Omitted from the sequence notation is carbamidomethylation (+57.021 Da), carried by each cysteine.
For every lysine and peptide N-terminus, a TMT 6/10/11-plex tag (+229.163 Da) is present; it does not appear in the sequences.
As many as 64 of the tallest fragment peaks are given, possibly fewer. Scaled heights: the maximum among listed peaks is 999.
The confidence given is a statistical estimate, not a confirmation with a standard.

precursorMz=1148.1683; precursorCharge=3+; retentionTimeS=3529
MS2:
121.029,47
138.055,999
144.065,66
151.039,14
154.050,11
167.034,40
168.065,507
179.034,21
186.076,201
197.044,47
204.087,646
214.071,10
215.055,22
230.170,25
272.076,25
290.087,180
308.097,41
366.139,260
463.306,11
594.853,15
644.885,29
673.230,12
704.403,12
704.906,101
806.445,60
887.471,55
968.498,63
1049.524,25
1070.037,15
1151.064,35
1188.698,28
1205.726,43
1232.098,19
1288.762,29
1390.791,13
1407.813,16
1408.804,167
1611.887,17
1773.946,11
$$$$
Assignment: none found

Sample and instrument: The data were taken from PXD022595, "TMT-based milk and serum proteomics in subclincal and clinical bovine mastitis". Sample: Bos taurus. Sample details: material: serum. Peptides were generated by digestion with trypsin. These spectra were measured on Q Exactive.